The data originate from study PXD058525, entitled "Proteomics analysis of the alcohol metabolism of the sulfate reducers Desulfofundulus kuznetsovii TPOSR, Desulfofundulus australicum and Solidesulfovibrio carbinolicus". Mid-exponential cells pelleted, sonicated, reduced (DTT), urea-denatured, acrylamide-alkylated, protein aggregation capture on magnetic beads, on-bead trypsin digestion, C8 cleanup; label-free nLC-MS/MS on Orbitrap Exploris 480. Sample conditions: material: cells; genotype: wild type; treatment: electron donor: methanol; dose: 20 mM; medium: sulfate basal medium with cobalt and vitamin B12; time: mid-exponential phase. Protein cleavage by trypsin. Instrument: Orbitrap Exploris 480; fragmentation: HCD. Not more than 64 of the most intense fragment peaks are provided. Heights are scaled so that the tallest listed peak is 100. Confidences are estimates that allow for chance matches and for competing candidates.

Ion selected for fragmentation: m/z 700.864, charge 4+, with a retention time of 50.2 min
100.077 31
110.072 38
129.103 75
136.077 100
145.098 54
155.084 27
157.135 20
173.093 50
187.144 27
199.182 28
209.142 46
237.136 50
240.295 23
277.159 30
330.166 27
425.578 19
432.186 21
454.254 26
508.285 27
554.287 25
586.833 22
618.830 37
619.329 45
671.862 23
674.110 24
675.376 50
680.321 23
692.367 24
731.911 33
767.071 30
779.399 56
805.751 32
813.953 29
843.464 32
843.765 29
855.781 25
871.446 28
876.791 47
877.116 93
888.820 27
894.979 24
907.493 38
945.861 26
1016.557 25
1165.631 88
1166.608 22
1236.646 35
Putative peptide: ATTLDMHELYYLLSEIKVGDIM(+15.99)TK
Reliability: probable, 90%
Calculated mass: 2799.4075 Da
Neutral mass: 2799.427 Da
Annotated peaks: 508.29 -> y4, 680.32 -> y6, 779.40 -> y7, 907.49 -> y8, 454.25 -> y8 2+, 1236.65 -> y11, 618.83 -> y11 2+, 675.38 -> y12 2+, 731.91 -> y13 2+, 894.98 -> y15 2+, 767.07 -> y19 3+, 876.79 -> y22 3+, 173.09 -> b2, 129.10 -> y1-H2O, 586.83 -> y11-CH4SO 2+, 155.08 -> b2-H2O, 145.10 -> a2, 330.17 -> int. TLD, 110.07 -> imm(H), 136.08 -> imm(Y), 619.33 -> y11 2+ isotope